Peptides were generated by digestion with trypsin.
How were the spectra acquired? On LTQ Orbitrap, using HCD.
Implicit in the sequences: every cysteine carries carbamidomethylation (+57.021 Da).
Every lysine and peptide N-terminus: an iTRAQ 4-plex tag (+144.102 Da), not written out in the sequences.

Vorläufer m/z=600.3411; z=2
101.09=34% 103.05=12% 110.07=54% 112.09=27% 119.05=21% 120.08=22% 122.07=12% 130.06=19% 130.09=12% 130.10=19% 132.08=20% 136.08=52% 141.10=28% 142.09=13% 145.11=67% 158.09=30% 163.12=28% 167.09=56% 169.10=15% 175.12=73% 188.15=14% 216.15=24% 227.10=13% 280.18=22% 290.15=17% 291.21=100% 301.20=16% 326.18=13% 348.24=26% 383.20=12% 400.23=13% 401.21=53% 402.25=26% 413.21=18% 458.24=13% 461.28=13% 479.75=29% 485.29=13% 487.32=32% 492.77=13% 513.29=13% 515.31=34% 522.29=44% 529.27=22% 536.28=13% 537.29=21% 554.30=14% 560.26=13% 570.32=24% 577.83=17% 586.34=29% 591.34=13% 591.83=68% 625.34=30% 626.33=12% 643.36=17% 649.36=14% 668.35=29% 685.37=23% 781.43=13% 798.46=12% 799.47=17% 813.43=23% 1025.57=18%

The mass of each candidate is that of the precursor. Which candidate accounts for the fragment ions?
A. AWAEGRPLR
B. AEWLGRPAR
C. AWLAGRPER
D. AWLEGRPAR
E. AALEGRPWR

Option C, AWLAGRPER.

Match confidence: confident
Fragment assignments: 175.12 y1, 591.83 precursor-NH3(2+), 145.11 cleaved tag, 401.21 y3, 515.31 b3, 487.32 a3, 158.09 y1-NH3, 668.35 y6-NH3, 586.34 b4, 112.09 immonium R-NH3, 216.15 b1, 685.37 y6, 1025.57 b8, 799.47 b6, 643.36 b5, 188.15 a1, 492.77 y8(2+), 513.29 b8(2+), 781.43 y7-NH3, 400.23 b6(2+), 591.34 precursor-H2O(2+), 798.46 y7, 383.20 y3-H2O